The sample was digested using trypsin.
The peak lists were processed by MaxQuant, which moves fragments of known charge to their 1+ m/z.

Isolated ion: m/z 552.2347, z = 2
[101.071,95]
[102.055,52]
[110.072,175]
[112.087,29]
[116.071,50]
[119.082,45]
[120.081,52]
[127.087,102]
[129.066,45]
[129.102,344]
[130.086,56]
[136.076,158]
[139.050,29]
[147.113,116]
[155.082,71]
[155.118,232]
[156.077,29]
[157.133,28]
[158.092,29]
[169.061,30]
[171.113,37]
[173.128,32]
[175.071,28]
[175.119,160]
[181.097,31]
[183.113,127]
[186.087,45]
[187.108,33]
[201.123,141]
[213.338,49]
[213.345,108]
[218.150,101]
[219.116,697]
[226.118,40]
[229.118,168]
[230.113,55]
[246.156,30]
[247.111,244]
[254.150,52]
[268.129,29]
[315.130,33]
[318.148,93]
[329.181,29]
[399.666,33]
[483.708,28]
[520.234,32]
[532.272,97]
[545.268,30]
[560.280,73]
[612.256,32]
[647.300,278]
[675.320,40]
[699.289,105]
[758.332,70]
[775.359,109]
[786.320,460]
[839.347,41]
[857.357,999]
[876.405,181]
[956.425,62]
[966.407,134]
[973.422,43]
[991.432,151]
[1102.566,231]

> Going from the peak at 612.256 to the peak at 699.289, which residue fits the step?
They sit 87.033 apart, and that matches serine (S) (residue mass 87.032).

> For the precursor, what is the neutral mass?
(m/z − 1.00728) × 2 = 1102.455 Da.

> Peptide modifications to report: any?
Yes, this peptide carries oxidation on M1 and carbamidomethylation on C7.

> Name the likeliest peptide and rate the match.
M[Oxidation]VASSNC[Carbamidomethyl]YR
Confidence in the match: near certain, 99%

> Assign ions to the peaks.
857.357,y7
219.116,a2
786.320,y6
247.111,b2
175.119,y1
136.076,immonium Y
183.113,b2-CH4SO
699.289,y5
318.148,b3
956.425,y8
254.150,b3-CH4SO
839.347,y7-H2O
171.113,internal VA
612.256,y4
520.234,precursor-CH4SO 2+
112.087,immonium R-NH3
158.092,y1-NH3
175.071,internal SS

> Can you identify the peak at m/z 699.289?
Ion: y5. m/z: 699.289. Corresponds to the last 5 residues (SNCYR), charge 1+.